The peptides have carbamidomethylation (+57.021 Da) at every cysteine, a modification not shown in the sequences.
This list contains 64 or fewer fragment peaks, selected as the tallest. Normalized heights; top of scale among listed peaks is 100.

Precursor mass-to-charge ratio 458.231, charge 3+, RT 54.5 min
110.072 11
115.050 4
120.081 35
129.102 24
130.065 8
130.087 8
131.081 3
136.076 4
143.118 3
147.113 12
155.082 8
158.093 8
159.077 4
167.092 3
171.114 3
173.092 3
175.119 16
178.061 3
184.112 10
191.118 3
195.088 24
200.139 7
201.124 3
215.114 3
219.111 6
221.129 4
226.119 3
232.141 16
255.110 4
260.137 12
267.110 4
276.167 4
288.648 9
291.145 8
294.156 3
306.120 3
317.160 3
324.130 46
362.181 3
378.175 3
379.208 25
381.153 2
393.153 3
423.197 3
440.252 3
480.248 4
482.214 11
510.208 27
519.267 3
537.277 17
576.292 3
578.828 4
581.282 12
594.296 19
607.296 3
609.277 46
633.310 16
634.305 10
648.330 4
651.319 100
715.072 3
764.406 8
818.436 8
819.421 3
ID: GHEWVIGGGTFGR (confident)
Chemical formula: C62H89N19O17
Monoisotopic mass: 1371.6684 Da
Share of listed intensity explained: 74%
Bond coverage: 10 of 12
Protein match: Dipeptidase PepV (pepV, A0AAX1K3M4)
Position in protein: 409-421
Protein's organism: Streptococcus mutans
Residues whose order the peaks leave open: G1-H2, G9-T10
Interpreted peaks: y1 = 175.12; y2 = 232.14; y3 = 379.21; y5 = 537.28; y6 = 594.30; y7 = 651.32; y8 = 764.41; b2 = 195.09; b3 = 324.13; b4 = 510.21; b5 = 609.28; y1-17 = 158.09; y2-17 = 215.11; y3-17 = 362.18; y5-18 = 519.27; y5-18^2+ = 260.14; y6-18 = 576.29; y6-18^2+ = 288.65; y7-18 = 633.31; y7-18^2+ = 317.16; y11-17^2+ = 581.28; b3-18 = 306.12; a2 = 167.09; a4 = 482.21; int. GG = 115.05; int. GT-28 = 131.08; int. IG-28 = 143.12; int. GT = 159.08; int. IG = 171.11; int. HE = 267.11; immonium H = 110.07; immonium F = 120.08

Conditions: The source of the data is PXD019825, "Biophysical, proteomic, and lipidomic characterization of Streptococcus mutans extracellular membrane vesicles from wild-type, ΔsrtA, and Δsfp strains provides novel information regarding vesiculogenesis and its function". The sample is from Streptococcus mutans serotype C. Sample details: material: cytoplasmic membrane; medium: Terleckyj defined medium; genotype: srtA deletion. The digestion used trypsin. For these measurements the instrument was Q Exactive HF.